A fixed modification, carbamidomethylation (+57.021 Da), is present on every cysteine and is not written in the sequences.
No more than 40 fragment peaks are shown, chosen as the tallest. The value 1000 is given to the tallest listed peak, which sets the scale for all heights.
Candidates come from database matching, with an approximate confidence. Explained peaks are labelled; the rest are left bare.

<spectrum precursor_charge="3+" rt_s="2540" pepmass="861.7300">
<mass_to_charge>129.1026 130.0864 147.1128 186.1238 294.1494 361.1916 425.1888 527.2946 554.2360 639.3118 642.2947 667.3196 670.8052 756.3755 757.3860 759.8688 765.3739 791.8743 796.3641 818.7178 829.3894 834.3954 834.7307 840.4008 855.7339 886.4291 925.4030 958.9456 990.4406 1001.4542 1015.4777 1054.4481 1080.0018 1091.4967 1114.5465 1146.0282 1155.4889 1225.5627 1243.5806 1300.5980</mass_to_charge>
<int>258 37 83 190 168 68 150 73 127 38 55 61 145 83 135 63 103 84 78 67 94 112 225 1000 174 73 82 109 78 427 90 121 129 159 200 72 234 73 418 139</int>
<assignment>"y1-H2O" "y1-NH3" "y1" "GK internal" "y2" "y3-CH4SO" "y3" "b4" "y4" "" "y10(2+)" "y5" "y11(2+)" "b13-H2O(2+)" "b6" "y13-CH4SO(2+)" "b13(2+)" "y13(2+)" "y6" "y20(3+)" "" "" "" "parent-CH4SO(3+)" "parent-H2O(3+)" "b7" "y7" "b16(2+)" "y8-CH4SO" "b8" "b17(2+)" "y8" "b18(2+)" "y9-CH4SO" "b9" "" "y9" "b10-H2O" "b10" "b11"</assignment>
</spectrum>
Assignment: ERQITEEDLEGKTEEEIEMM(ox)K (confidence 95%)
Elemental formula: C105H175N27O44S2; Monoisotopic mass: 2582.1728 Da; Precursor mass error: -1.8 ppm; Bond coverage: 17 of 20; Protein: U4/U6.U5 small nuclear ribonucleoprotein 27 kDa protein (SNRNP27, Q8WVK2); Protein positions: 85-105; Organism: Homo sapiens

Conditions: The sample analysed here came from Homo sapiens. Proteolytic enzyme: trypsin. Precursor fragmentation: HCD.